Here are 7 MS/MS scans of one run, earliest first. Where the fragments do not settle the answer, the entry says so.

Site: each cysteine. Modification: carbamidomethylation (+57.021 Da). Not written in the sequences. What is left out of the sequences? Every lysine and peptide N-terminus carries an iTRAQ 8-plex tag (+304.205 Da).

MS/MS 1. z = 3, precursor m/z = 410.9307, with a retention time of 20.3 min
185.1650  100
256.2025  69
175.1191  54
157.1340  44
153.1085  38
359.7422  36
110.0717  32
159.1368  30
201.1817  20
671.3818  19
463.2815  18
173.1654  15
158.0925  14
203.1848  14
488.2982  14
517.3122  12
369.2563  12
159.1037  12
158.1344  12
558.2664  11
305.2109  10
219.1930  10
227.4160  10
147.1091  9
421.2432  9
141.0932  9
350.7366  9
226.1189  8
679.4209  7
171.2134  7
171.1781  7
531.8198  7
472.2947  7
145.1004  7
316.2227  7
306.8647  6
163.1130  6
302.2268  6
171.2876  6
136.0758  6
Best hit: not identified

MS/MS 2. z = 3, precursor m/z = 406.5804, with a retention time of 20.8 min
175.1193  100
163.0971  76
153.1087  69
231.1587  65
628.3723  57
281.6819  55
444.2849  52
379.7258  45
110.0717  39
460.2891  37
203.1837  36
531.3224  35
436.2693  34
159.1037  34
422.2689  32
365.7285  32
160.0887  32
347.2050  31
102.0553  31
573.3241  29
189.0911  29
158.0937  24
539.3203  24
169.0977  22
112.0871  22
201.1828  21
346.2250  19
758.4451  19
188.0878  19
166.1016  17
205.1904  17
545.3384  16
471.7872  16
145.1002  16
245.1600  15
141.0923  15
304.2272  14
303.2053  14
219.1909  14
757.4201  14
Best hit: REAPTALR, very weak, 20%; or REPATALR, very weak, 20%; or none of these, weak, 60%
The order of two neighbouring residues is in doubt.
Identified fragments, assuming the first: 102.0553 imm E; 112.0871 imm R-17; 158.0937 y1-17; 175.1193 y1; 231.1587 b1^2; 379.7258 b4^2; 460.2891 y4; 539.3203 y5-18; 573.3241 b2-17; 628.3723 y6; 757.4201 y7; 758.4451 b4

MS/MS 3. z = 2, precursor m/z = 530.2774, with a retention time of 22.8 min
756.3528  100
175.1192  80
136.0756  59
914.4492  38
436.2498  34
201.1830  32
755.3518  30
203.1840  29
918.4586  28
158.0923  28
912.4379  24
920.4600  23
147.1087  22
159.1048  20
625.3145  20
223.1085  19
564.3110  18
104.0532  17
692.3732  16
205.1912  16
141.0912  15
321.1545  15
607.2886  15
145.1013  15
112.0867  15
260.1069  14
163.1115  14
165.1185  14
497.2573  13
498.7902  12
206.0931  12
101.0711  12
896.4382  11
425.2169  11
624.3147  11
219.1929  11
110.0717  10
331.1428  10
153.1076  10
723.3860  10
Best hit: unknown

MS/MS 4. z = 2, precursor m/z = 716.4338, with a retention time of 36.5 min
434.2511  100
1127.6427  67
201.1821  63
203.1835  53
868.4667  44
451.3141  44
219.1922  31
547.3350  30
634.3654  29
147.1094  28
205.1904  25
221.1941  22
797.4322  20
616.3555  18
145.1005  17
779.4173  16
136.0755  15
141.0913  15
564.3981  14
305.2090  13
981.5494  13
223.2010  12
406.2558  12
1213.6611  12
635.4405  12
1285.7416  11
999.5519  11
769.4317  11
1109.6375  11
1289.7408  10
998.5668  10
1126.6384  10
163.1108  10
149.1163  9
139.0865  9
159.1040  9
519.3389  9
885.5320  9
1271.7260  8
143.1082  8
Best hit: EISYAIK, strong, 85%; or none of these, very weak, 15%
Identified fragments: 136.0755 imm Y; 305.2090 tag ion; 406.2558 a1; 434.2511 b1; 451.3141 y1; 519.3389 a2; 547.3350 b2; 564.3981 y2; 616.3555 b3-18; 634.3654 b3; 635.4405 y3; 769.4317 a4; 779.4173 b4-18; 797.4322 b4; 868.4667 b5; 885.5320 y5; 981.5494 b6

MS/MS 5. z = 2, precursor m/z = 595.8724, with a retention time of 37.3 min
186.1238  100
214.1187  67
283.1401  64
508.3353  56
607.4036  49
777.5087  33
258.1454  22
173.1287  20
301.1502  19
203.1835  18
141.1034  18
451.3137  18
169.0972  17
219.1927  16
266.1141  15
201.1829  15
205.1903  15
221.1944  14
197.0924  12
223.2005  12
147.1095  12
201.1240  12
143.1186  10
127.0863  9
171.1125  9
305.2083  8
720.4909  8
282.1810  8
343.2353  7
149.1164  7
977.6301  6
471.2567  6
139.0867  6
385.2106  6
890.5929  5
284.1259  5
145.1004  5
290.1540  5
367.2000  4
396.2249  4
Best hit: no reliable match

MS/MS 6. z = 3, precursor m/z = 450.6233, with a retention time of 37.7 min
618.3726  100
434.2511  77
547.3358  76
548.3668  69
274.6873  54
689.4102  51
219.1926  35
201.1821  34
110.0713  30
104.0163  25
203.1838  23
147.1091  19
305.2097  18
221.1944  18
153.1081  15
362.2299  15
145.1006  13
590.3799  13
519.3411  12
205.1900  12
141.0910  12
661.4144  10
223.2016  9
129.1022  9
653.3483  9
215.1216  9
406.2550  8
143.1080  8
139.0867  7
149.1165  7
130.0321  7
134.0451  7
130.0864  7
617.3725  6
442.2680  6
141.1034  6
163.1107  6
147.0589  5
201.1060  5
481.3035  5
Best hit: ELAALPK, weak, 60%; or none of these, weak, 40%
Identified fragments: 274.6873 y2^2; 305.2097 tag ion; 406.2550 a1; 434.2511 b1; 519.3411 a2; 547.3358 b2; 548.3668 y2; 590.3799 a3; 618.3726 b3; 661.4144 a4; 689.4102 b4

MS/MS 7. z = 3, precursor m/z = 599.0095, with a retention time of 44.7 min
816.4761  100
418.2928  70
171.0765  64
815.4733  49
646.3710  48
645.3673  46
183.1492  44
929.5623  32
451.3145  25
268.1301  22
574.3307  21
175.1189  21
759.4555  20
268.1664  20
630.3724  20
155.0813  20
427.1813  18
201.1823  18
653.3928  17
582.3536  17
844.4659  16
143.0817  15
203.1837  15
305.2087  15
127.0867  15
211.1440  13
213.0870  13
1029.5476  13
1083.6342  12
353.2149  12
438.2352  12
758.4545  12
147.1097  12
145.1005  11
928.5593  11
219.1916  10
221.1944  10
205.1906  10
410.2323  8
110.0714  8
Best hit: LPDVDANIAMK, strong, 95%
Identified fragments: 305.2087 tag ion; 418.2928 b1; 427.1813 internal PDVD; 451.3145 y1; 582.3536 y2; 630.3724 b3; 653.3928 y3; 816.4761 a5; 844.4659 b5; 1029.5476 b7

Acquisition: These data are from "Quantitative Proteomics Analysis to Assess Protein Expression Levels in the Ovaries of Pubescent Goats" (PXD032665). Organism of origin: Capra hircus. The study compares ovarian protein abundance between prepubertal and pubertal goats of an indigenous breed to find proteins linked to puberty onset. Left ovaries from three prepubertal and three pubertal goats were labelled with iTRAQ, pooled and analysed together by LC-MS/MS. The proteins underwent trypsin digestion. Tandem mass spectra were obtained on Q Exactive HF.